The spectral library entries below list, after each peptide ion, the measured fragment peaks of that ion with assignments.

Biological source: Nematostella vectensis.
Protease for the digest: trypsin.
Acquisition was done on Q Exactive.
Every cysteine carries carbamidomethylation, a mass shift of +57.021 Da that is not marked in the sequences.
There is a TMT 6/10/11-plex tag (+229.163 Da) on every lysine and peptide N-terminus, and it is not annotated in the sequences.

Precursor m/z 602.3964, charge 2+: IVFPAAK
110.071 = 0.13
120.080 = 0.07 "imm. F"
158.135 = 0.05
169.133 = 0.12
172.107 = 0.21
175.118 = 0.12
175.144 = 0.05
176.159 = 0.11
183.147 = 0.06
188.159 = 0.08
197.128 = 0.05
200.102 = 0.11
200.138 = 0.10
211.143 = 0.04
228.133 = 0.08
230.169 = 1.00 "cleaved tag"
248.180 = 0.12
250.190 = 0.04
262.117 = 0.04
315.258 = 0.33 "a1"
341.216 = 0.05
343.252 = 0.58 "b1"
376.274 = 0.32 "y1"
414.326 = 0.06 "a2"
442.320 = 0.49 "b2"
447.311 = 0.14 "y2"
458.272 = 0.07
467.322 = 0.06
518.348 = 0.08 "y3"
561.393 = 0.08 "a3"
589.388 = 0.32 "b3"
615.400 = 0.79 "y4"
757.474 = 0.05 "b5"
762.467 = 0.37 "y5"
807.478 = 0.06
828.516 = 0.04 "b6"
861.535 = 0.24 "y6"
974.615 = 0.05
1045.658 = 0.14
1046.654 = 0.40
Estimated confidence: secure, 99%

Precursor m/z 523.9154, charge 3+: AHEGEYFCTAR
102.055 = 0.41 "imm. E"
110.071 = 0.19 "imm. H"
120.080 = 0.31 "imm. F"
133.043 = 0.06 "imm. C(cam)"
136.075 = 0.59 "imm. Y"
158.092 = 0.08 "y1-NH3"
165.101 = 0.04 "y3-H2O²⁺"
169.060 = 0.04 "int. EG-H2O"
175.118 = 0.33 "y1"
187.070 = 0.07 "int. EG"
229.128 = 0.04 "y2-NH3"
230.169 = 0.10 "cleaved tag"
246.155 = 0.06 "y2"
247.107 = 0.04
273.211 = 0.08 "a1"
301.205 = 0.30 "b1"
347.202 = 0.14 "y3"
410.269 = 0.65 "a2"
438.264 = 0.85 "b2"
490.205 = 0.06 "y4-NH3"
507.232 = 0.42 "y4"
539.311 = 0.12 "a3"
565.278 = 0.08
567.306 = 0.35 "b3"
606.316 = 0.04 "b4-H2O"
624.327 = 0.62 "b4"
654.299 = 0.46 "y5"
707.364 = 0.04
725.374 = 0.31 "a5"
735.359 = 0.07 "b5-H2O"
753.369 = 0.60 "b5"
773.438 = 0.05
817.361 = 0.25 "y6"
870.426 = 0.06
888.435 = 0.09 "a6"
889.494 = 0.11
916.431 = 0.12 "b6"
946.404 = 0.06 "y7"
1003.424 = 0.13 "y8"
1046.617 = 1.00
Estimated confidence: secure, 99%

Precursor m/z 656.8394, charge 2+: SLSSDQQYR
101.071 = 0.14 "imm. Q"
112.087 = 0.09 "imm. R-NH3"
136.075 = 0.27 "imm. Y"
158.092 = 0.20 "y1-NH3"
175.118 = 0.54 "y1"
176.159 = 0.17
188.159 = 0.18
230.169 = 1.00 "cleaved tag"
272.170 = 0.16
317.201 = 0.26 "b1"
321.154 = 0.13 "y2-NH3"
376.274 = 0.15
430.284 = 0.16 "b2"
446.242 = 0.58
450.244 = 0.22
517.279 = 0.29
517.317 = 0.13 "b3"
567.797 = 0.20
594.297 = 0.69 "y4"
602.367 = 0.16
602.814 = 0.09
603.316 = 0.68
604.347 = 0.12 "b4"
614.331 = 0.10
624.833 = 0.12
639.345 = 0.10
699.420 = 0.33
719.373 = 0.67 "b5"
796.472 = 0.42
847.431 = 0.19 "b6"
867.509 = 0.17
883.383 = 0.13 "y7"
975.488 = 0.20 "b7"
976.466 = 0.10
996.469 = 0.14 "y8"
1083.497 = 0.18
1137.509 = 0.13
1154.532 = 0.32
1155.527 = 0.82
1294.646 = 0.11
Estimated confidence: secure, 99%

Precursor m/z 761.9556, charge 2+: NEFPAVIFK
110.071 = 0.12
120.081 = 0.10 "imm. F"
136.075 = 0.05
140.047 = 0.04
158.135 = 0.05
169.097 = 0.07 "int. PA"
175.118 = 0.06
176.159 = 0.16
188.159 = 0.08
230.169 = 0.97 "cleaved tag"
268.164 = 0.13 "int. PAV"
316.217 = 0.07 "a1"
344.212 = 0.30 "b1"
376.274 = 0.48 "y1"
381.248 = 0.06 "int. PAVI"
445.259 = 0.27 "a2"
473.254 = 1.00 "b2"
523.342 = 0.48 "y2"
559.328 = 0.06
592.326 = 0.25 "a3"
620.321 = 0.61 "b3"
636.425 = 0.36 "y3"
735.494 = 0.14 "y4"
744.378 = 0.07
746.456 = 0.07
752.945 = 0.06 "precursor-H2O²⁺"
753.438 = 0.13 "precursor-NH3²⁺"
788.410 = 0.29 "b5"
806.529 = 0.10 "y5"
859.484 = 0.10 "a6"
887.478 = 0.33 "b6"
903.582 = 0.72 "y6"
1000.563 = 0.20 "b7"
1050.651 = 0.18 "y7"
1147.627 = 0.08 "b8"
1179.691 = 0.08 "y8"
1293.734 = 0.10
1347.747 = 0.05
1364.771 = 0.18
1365.771 = 0.53
Estimated confidence: secure, 99%

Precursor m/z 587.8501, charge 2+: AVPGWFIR
110.071 = 0.22
112.087 = 0.06 "imm. R-NH3"
116.070 = 0.07
120.080 = 0.46 "imm. F"
156.112 = 0.07
158.092 = 0.12 "y1-NH3"
159.091 = 0.29 "imm. W"
175.118 = 0.69 "y1"
176.159 = 0.09
188.158 = 0.08
230.169 = 0.68 "cleaved tag"
233.164 = 0.07
248.179 = 0.07
271.175 = 0.10 "y2-NH3"
273.211 = 0.19 "a1"
288.201 = 0.06 "y2"
301.205 = 0.57 "b1"
315.257 = 0.07
341.159 = 0.13 "int. PGW"
343.252 = 0.09
372.279 = 0.16 "a2"
376.273 = 0.18
400.274 = 0.62 "b2"
418.243 = 0.06 "y3-NH3"
460.232 = 0.07
488.227 = 0.15 "int. PGWF"
489.357 = 0.08
554.348 = 0.21 "b4"
678.367 = 0.05 "y5"
712.431 = 0.17 "a5"
740.425 = 0.37 "b5"
758.386 = 0.11
775.420 = 0.53 "y6"
832.529 = 0.05
874.491 = 0.16 "y7"
887.492 = 0.21 "b6"
945.527 = 0.12
1016.561 = 0.46
1017.559 = 1.00
1017.650 = 0.13
Estimated confidence: secure, 99%

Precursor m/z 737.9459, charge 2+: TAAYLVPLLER
110.071 = 0.07
112.087 = 0.07 "imm. R-NH3"
158.092 = 0.07 "y1-NH3"
175.118 = 0.87 "y1"
176.159 = 0.21
183.148 = 0.13 "int. PL-CO"
188.159 = 0.12
211.143 = 0.25 "int. PL"
230.169 = 0.60 "cleaved tag"
243.133 = 0.07 "int. LE"
287.134 = 0.06 "y2-NH3"
287.190 = 0.08
303.222 = 0.18 "a1"
324.227 = 0.10 "int. PLL"
331.216 = 0.33 "b1"
374.259 = 0.09 "a2"
375.222 = 0.07
400.217 = 0.10 "y3-NH3"
402.253 = 0.27 "b2"
453.269 = 0.08 "int. PLLE"
473.290 = 0.32 "b3"
608.358 = 0.07 "a4"
610.353 = 0.19 "y5-NH3"
627.380 = 0.31 "y5"
636.352 = 0.52 "b4"
705.908 = 0.11
715.930 = 0.13
726.448 = 0.12 "y6"
728.938 = 0.10 "precursor-H2O²⁺"
749.436 = 0.74 "b5"
839.532 = 0.17 "y7"
848.504 = 0.74 "b6"
1002.594 = 0.22 "y8"
1058.639 = 0.07 "b8"
1073.631 = 0.24 "y9"
1144.667 = 0.35 "y10"
1245.715 = 0.22
1299.733 = 0.09
1316.752 = 0.41
1317.749 = 1.00
Estimated confidence: secure, 99%